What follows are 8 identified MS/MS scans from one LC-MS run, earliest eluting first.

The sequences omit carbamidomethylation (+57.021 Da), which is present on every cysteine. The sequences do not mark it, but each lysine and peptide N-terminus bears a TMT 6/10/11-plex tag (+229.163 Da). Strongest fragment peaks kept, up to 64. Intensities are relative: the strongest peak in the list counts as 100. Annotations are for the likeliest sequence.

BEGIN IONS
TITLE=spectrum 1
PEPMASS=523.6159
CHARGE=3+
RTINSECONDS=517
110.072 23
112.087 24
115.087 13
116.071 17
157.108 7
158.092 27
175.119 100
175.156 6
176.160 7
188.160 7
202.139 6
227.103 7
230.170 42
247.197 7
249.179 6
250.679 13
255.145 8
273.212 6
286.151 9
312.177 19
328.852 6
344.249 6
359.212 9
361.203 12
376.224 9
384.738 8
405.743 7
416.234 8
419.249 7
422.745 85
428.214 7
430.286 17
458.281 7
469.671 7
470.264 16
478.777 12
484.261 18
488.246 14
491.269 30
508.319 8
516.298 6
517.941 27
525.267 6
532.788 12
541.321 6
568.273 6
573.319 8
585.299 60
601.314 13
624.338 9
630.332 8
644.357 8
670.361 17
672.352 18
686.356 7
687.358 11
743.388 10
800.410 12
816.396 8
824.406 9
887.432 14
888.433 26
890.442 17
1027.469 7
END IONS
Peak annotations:
m/z 175.119: y1
m/z 488.246: y4
m/z 585.299: y5
m/z 1027.469: y9
m/z 384.738: b4++
m/z 157.108: y1-H2O
m/z 158.092: y1-NH3
m/z 286.151: y2-H2O
m/z 568.273: y5-NH3
m/z 376.224: b4-NH3++
m/z 419.249: b5-H2O++
m/z 484.261: b6-NH3++
m/z 532.788: b7-NH3++
m/z 624.338: b9-H2O++
m/z 517.941: prec-NH3+++
m/z 112.087: Imm-R-NH3
m/z 230.170: tag ion
Best candidate: RRPESEPPSER
Match confidence: 99%
Explained intensity: 40%; Bond coverage: 5 of 10; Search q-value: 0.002; Protein: MARVEL domain-containing protein 3 (MARVELD3, Q96A59); Protein positions: 152-162; Species: Homo sapiens; Neutral mass: 1567.826 Da

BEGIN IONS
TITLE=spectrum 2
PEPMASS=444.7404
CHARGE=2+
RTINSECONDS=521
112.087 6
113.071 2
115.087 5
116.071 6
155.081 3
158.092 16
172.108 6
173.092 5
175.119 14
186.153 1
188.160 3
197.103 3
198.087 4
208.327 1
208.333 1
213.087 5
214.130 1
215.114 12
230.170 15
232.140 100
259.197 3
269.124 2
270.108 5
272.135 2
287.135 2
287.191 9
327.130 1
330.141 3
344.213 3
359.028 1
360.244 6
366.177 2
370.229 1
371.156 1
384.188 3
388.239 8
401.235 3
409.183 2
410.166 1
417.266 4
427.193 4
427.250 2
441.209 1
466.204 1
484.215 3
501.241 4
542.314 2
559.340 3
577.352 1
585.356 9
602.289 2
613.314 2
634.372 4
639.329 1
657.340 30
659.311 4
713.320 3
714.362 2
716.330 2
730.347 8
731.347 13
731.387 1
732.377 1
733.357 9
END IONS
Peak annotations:
m/z 175.119: y1
m/z 232.140: y2
m/z 501.241: y5
m/z 602.289: y6
m/z 287.191: b1
m/z 388.239: b2
m/z 542.314: b4
m/z 657.340: b5
m/z 714.362: b6
m/z 158.092: y1-NH3
m/z 214.130: y2-H2O
m/z 215.114: y2-NH3
m/z 330.141: y3-NH3
m/z 427.193: y4-NH3
m/z 484.215: y5-NH3
m/z 370.229: b2-H2O
m/z 427.250: b3-H2O
m/z 639.329: b5-H2O
m/z 259.197: a1
m/z 360.244: a2
m/z 417.266: a3
m/z 155.081: internal GP
m/z 213.087: internal PD
m/z 270.108: internal GPD
m/z 327.130: internal GPDG
m/z 371.156: internal TGPD
m/z 112.087: Imm-R-NH3
m/z 230.170: tag ion
Best candidate: GTGPDGR
Match confidence: 98%
Explained intensity: 69%; Bond coverage: 5 of 6; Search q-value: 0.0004; Protein: Dihydrolipoyllysine-residue acetyltransferase component of pyruvate dehydrogenase complex, mitochondrial (DLAT, P10515); Protein positions: 377-383; Species: Homo sapiens; Neutral mass: 887.466 Da

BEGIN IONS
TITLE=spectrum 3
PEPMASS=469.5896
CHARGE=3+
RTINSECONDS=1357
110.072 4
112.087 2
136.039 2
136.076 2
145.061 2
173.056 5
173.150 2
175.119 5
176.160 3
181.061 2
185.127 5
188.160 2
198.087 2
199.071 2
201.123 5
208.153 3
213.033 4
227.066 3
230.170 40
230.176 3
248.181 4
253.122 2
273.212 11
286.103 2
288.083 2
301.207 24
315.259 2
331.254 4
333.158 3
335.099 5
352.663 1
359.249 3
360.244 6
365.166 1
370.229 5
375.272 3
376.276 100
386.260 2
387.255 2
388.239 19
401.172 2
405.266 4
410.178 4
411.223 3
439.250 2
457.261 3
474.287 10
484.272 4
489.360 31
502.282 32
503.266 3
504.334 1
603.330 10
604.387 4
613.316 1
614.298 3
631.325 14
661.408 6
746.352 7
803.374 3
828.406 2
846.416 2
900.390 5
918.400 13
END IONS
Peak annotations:
m/z 376.276: y1
m/z 489.360: y2
m/z 604.387: y3
m/z 661.408: y4
m/z 301.207: b1
m/z 388.239: b2
m/z 502.282: b3
m/z 631.325: b4
m/z 746.352: b5
m/z 803.374: b6
m/z 918.400: b7
m/z 359.249: y1-NH3
m/z 370.229: b2-H2O
m/z 484.272: b3-H2O
m/z 613.316: b4-H2O
m/z 614.298: b4-NH3
m/z 900.390: b7-H2O
m/z 273.212: a1
m/z 360.244: a2
m/z 474.287: a3
m/z 603.330: a4
m/z 145.061: internal DG-CO
m/z 173.056: internal DG
m/z 288.083: internal DGD
m/z 230.170: tag ion
Best candidate: ASNEDGDIK
Match confidence: 99%
Explained intensity: 77%; Bond coverage: 8 of 8; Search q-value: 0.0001; Protein: SUMO-activating enzyme subunit 2 (UBA2, Q9UBT2); Protein positions: 228-236; Species: Homo sapiens; Neutral mass: 1405.747 Da

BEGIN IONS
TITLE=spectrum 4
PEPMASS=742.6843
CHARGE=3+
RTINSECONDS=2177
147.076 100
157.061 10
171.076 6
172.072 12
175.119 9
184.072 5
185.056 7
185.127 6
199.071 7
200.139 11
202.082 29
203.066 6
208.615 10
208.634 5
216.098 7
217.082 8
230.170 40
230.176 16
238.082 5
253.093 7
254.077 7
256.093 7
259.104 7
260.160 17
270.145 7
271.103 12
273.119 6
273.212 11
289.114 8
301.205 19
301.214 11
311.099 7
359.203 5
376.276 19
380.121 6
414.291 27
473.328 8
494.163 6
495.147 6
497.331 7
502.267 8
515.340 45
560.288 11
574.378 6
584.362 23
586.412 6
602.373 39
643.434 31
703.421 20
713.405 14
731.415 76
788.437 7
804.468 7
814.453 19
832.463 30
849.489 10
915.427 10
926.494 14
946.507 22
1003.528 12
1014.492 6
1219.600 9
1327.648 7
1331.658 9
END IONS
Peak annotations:
m/z 147.076: y1
m/z 260.160: y2
m/z 301.205: b1
m/z 414.291: b2
m/z 515.340: b3
m/z 602.373: b4
m/z 731.415: b5
m/z 832.463: b6
m/z 946.507: b7
m/z 1003.528: b8
m/z 1219.600: b10
m/z 497.331: b3-H2O
m/z 584.362: b4-H2O
m/z 713.405: b5-H2O
m/z 814.453: b6-H2O
m/z 273.212: a1
m/z 574.378: a4
m/z 703.421: a5
m/z 804.468: a6
m/z 172.072: internal NG
m/z 184.072: internal SN-H2O
m/z 185.056: internal DS-H2O
m/z 199.071: internal SE-H2O
m/z 202.082: internal SN
m/z 203.066: internal DS
m/z 216.098: internal TN
m/z 217.082: internal SE
m/z 259.104: internal SNG
m/z 271.103: internal SNS-H2O
m/z 273.119: internal TNG
m/z 289.114: internal SNS
m/z 230.170: tag ion
Best candidate: ALTSETNGTDSNGSNSSNIQ
Match confidence: 99%
Explained intensity: 69%; Bond coverage: 11 of 19; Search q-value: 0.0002; Protein: Protein phosphatase 3 catalytic subunit alpha (PPP3CA, Q08209); Protein positions: 502-521; Species: Homo sapiens; Neutral mass: 2225.031 Da

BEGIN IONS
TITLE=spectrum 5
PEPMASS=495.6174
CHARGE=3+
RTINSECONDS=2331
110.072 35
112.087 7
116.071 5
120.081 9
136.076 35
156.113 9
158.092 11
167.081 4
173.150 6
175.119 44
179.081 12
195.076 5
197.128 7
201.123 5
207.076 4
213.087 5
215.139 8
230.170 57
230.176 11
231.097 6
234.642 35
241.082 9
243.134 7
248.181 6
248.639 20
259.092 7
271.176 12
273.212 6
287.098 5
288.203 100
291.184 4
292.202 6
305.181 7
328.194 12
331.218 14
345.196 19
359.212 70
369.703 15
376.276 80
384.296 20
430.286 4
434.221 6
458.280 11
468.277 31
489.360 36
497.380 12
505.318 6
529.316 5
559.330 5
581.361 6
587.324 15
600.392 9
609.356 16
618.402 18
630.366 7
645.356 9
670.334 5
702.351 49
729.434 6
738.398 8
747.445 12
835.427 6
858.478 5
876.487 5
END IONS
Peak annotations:
m/z 376.276: y1
m/z 489.360: y2
m/z 618.402: y3
m/z 747.445: y4
m/z 876.487: y5
m/z 359.212: b1
m/z 248.639: b2++
m/z 609.356: b3
m/z 305.181: b3++
m/z 738.398: b4
m/z 369.703: b4++
m/z 434.221: b5++
m/z 600.392: y3-H2O
m/z 729.434: y4-H2O
m/z 858.478: y5-H2O
m/z 331.218: a1
m/z 468.277: a2
m/z 581.361: a3
m/z 110.072: Imm-H
m/z 230.170: tag ion
Best candidate: EHLEEEIK
Match confidence: 99%
Explained intensity: 44%; Bond coverage: 7 of 7; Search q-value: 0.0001; Protein: Thyroid receptor-interacting protein 11 (TRIP11, Q15643); Protein positions: 906-913; Species: Homo sapiens; Neutral mass: 1483.830 Da

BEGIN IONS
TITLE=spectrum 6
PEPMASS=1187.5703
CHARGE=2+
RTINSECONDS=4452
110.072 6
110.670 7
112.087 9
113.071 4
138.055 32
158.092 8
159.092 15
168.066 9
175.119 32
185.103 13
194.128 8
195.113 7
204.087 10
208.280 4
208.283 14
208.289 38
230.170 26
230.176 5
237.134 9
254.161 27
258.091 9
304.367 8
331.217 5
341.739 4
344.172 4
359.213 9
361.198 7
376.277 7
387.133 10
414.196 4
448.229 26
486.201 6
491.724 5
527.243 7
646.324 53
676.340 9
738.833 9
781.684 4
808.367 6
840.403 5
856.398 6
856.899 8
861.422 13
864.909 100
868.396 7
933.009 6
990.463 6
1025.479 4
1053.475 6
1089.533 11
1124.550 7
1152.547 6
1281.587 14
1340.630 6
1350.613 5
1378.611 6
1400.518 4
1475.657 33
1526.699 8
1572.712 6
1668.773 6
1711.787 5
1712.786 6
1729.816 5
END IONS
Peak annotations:
m/z 175.119: y1
m/z 361.198: y2
m/z 448.229: y3
m/z 676.340: y5
m/z 861.422: y7
m/z 990.463: y8
m/z 1089.533: y9
m/z 1378.611: y11
m/z 1475.657: y12
m/z 864.909: y14++
m/z 359.213: b1
m/z 646.324: b4
m/z 158.092: y1-NH3
m/z 344.172: y2-NH3
m/z 1711.787: y14-NH3
m/z 856.398: y14-NH3++
m/z 331.217: a1
m/z 254.161: internal PR
m/z 258.091: internal PC
m/z 387.133: internal PCE
m/z 414.196: internal VENA
m/z 486.201: internal PCEV
m/z 112.087: Imm-R-NH3
m/z 159.092: Imm-W
m/z 230.170: tag ion
m/z 856.899: y14-NH3++ isotope
m/z 1712.786: y14-NH3 isotope
Best candidate: EATDPRPCEVENAVESWR
Match confidence: 99%
Explained intensity: 59%; Bond coverage: 11 of 17; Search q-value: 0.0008; Protein: F-actin-capping protein subunit alpha-2 (CAPZA2, P47755); Protein positions: 104-121; Species: Homo sapiens; Neutral mass: 2373.126 Da

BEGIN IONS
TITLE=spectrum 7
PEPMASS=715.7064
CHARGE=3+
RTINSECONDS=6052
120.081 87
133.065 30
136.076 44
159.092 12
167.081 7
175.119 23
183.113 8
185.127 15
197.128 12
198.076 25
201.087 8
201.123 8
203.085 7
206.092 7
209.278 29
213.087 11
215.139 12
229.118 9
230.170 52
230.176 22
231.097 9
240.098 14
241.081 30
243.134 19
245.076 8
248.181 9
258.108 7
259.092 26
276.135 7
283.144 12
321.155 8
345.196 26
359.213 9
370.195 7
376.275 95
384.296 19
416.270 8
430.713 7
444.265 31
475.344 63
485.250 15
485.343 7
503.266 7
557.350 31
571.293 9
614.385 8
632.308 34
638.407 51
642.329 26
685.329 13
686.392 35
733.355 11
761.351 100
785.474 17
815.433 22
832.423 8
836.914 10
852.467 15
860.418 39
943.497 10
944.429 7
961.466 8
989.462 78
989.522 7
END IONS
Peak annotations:
m/z 376.275: y1
m/z 475.344: y2
m/z 638.407: y3
m/z 785.474: y4
m/z 359.213: b1
m/z 503.266: b3
m/z 632.308: b4
m/z 761.351: b5
m/z 860.418: b6
m/z 989.462: b7
m/z 485.250: b3-H2O
m/z 733.355: a5
m/z 832.423: a6
m/z 961.466: a7
m/z 201.123: internal EV-CO
m/z 215.139: internal EI-CO
m/z 229.118: internal EV
m/z 231.097: internal EE-CO
m/z 241.081: internal EE-H2O
m/z 243.134: internal EI
m/z 259.092: internal EE
m/z 120.081: Imm-F
m/z 136.076: Imm-Y
m/z 230.170: tag ion
Best candidate: ESGEEVEIEEFYVK
Match confidence: 99%
Explained intensity: 59%; Bond coverage: 10 of 13; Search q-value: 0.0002; Protein: Chromodomain-helicase-DNA-binding protein 7 (CHD7, Q9P2D1); Protein positions: 816-829; Species: Homo sapiens; Neutral mass: 2144.097 Da

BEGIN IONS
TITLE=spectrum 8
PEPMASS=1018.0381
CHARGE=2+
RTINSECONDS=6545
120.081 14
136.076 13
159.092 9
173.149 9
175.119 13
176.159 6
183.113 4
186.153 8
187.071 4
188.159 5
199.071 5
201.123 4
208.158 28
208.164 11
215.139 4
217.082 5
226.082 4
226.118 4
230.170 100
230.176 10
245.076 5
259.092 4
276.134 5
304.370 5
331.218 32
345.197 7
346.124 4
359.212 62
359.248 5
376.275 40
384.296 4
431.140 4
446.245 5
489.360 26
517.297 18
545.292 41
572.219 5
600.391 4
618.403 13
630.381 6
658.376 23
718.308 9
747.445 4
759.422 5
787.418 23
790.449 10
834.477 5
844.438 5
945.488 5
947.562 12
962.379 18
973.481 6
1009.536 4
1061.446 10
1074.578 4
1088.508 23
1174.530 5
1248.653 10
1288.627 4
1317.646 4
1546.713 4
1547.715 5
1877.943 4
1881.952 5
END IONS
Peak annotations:
m/z 376.275: y1
m/z 489.360: y2
m/z 618.403: y3
m/z 747.445: y4
m/z 834.477: y5
m/z 947.562: y6
m/z 1248.653: y9
m/z 359.212: b1
m/z 545.292: b2
m/z 658.376: b3
m/z 787.418: b4
m/z 844.438: b5
m/z 973.481: b6
m/z 1088.508: b7
m/z 1288.627: b9
m/z 1546.713: b11
m/z 359.248: y1-NH3
m/z 600.391: y3-H2O
m/z 331.218: a1
m/z 517.297: a2
m/z 630.381: a3
m/z 759.422: a4
m/z 945.488: a6
m/z 183.113: internal LS-H2O
m/z 187.071: internal EG
m/z 199.071: internal SE-H2O
m/z 201.123: internal LS
m/z 217.082: internal SE
m/z 245.076: internal ED
m/z 259.092: internal EE
m/z 346.124: internal SEE
m/z 431.140: internal EGED
m/z 159.092: Imm-W
m/z 230.170: tag ion
m/z 1547.715: b11 isotope
Best candidate: EWLEGEDLSEELK
Match confidence: 99%
Explained intensity: 70%; Bond coverage: 12 of 12; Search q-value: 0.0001; Protein: Cytoskeleton-associated protein 5 (CKAP5, Q14008); Protein positions: 976-988; Species: Homo sapiens; Neutral mass: 2034.062 Da

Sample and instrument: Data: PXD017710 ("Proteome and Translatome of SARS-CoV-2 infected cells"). Source species: Homo sapiens. The sample: run type: fraction series; material: cells; fraction: 1. Digest: trypsin. How were the spectra acquired? On Q Exactive HF, using HCD.